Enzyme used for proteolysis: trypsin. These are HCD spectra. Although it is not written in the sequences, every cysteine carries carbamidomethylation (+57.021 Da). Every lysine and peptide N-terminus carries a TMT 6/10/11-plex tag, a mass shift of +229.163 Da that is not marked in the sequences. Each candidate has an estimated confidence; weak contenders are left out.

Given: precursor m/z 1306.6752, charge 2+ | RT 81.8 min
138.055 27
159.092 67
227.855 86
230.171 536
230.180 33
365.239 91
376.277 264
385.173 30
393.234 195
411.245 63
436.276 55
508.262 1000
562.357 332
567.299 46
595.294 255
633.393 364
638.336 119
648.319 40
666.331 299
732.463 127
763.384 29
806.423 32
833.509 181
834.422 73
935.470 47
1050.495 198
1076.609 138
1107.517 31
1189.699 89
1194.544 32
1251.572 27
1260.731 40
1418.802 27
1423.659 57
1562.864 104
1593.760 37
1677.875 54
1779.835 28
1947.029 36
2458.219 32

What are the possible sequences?
YDSAPATDGSGTALGWTVAWK
Match confidence: 0.99
Close rivals: none close

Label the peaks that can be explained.
508.262 [b2]; 230.171 [whole tag]; 633.393 [y3]; 562.357 [y2]; 666.331 [b4]; 376.277 [y1]; 595.294 [b3]; 1050.495 [b8]; 393.234 [b1]; 833.509 [y5]; 1076.609 [y7]; 732.463 [y4]; 638.336 [a4]; 1562.864 [y13]; 365.239 [a1]; 1189.699 [y8]; 834.422 [b6]; 159.092 [W immonium]; 1423.659 [b13]; 1677.875 [y14]; 935.470 [b7]; 567.299 [a3]; 1260.731 [y9]; 648.319 [b4-H2O]; 1593.760 [b15]; 1947.029 [y17]; 1194.544 [b10]; 806.423 [a6]; 1107.517 [b9]; 385.173 [PATD internal]; 763.384 [b5]; 1779.835 [b16]; 1418.802 [y11]; 1251.572 [b11]

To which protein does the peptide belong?
Streptavidin (P22629, Streptomyces avidinii), residues 84 to 104.